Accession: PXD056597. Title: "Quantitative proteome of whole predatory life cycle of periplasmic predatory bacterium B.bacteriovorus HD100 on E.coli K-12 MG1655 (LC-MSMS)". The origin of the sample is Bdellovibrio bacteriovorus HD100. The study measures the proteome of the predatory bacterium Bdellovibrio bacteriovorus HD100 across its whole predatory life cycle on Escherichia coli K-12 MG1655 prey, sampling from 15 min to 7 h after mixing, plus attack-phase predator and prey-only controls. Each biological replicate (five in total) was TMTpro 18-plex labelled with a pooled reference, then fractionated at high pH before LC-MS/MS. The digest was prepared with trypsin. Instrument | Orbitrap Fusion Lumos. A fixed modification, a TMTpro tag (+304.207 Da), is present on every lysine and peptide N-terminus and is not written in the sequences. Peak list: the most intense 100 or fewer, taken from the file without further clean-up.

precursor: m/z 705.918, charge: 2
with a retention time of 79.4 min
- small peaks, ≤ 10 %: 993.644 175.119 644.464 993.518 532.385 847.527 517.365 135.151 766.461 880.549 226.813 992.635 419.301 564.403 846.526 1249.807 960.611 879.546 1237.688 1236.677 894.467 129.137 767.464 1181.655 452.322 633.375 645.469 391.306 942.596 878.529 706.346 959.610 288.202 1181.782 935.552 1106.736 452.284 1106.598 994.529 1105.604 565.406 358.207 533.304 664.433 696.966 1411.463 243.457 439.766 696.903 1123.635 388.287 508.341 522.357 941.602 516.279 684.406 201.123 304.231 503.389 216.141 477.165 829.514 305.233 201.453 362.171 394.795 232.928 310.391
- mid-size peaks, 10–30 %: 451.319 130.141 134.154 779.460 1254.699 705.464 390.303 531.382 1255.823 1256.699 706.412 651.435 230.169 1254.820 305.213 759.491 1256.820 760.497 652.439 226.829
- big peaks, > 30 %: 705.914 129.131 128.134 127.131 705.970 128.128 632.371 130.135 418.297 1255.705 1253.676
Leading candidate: LVFDVGTSIR (0.99)
Molecular formula: C58[13C]7H108N14[15N]2O18
Theoretical neutral mass: 1409.8203 Da
Intensity explained: 56%
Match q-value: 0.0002
Protein: EcxA zinc-binding domain-containing protein (Bd3137, Q6MIL8)
Protein positions: 1166-1175
Neutral mass: 1409.821 Da
Order not fixed by the main ion series: T7-S8
Marked peaks: reporter ion at 127.13, reporter ion at 128.13, reporter ion at 128.13, reporter ion at 129.13, reporter ion at 129.14, reporter ion at 130.14, reporter ion at 130.14, reporter ion at 134.15, reporter ion at 135.15, y1 at 175.12, y2 at 288.20, whole tag at 305.21, y3-NH3 at 358.21, int. VFD at 362.17, a1 at 390.30, a1 iso1 at 391.31, b1 at 418.30, b1 iso1 at 419.30, y5-NH3 at 516.28, b2 at 517.37, y5 at 533.30, y6 at 632.37, y6 iso1 at 633.38, b3 at 664.43, p²⁺ at 705.91, p²⁺ iso1 at 706.41, b4 at 779.46, b5 at 878.53, y8 at 894.47, b6 at 935.55, b8 at 1123.64
Probable second peptide in the scan: IILDSIK, charge 2, m/z 705.46; its peaks: y1 at 451.32, b2 at 531.38, y2 at 564.40, b3 at 644.46, y3 at 651.44, b4 at 759.49, y4 at 766.46, b5 at 846.53, y5 at 879.55, b6 at 959.61, y6 at 992.64